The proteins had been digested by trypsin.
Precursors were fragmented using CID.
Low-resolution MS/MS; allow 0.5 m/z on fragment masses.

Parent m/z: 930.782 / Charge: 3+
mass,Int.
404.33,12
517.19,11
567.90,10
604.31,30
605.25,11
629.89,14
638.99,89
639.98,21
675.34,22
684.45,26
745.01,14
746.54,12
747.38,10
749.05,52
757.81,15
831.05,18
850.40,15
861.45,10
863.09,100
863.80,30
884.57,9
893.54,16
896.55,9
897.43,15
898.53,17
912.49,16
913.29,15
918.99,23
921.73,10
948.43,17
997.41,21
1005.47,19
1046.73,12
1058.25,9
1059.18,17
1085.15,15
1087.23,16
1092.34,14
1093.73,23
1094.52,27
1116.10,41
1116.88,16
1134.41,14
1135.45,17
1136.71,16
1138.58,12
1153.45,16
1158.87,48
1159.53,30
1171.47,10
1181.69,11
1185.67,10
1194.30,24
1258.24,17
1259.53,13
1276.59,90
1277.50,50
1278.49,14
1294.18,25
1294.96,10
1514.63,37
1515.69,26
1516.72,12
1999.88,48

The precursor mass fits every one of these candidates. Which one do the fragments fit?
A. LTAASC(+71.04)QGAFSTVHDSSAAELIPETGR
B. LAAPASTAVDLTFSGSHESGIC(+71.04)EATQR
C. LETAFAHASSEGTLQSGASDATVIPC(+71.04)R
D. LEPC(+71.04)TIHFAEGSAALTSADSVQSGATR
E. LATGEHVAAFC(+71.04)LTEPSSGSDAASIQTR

E, sequence LATGEHVAAFC(+71.04)LTEPSSGSDAASIQTR.

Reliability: probable, 90%
Matched peaks: 404.33 -> y3+, 517.19 -> y4+, 604.31 -> y5+, 675.34 -> y6+, 861.45 -> y8+, 948.43 -> y9+, 1005.47 -> y10+, 1276.59 -> y13+, 638.99 -> y13++, 897.43 -> y17++, 850.40 -> b9+, 1171.47 -> b11+, 1514.63 -> b14+, 757.81 -> b14++, 893.54 -> b17++, 921.73 -> b18++, 1194.30 -> b24++, 1258.24 -> b25++, 1259.53 -> y13-NH3+, 629.89 -> y13-H2O++, 745.01 -> y15-H2O++, 1153.45 -> b11-H2O+, 684.45 -> b13-H2O++, 749.05 -> b14-H2O++, 884.57 -> b17-H2O++, 1085.15 -> b22-H2O++, 997.41 -> b10+ or y19-H2O++, 605.25 -> y5+ M+1, 1277.50 -> y13+ M+1, 1515.69 -> b14+ M+1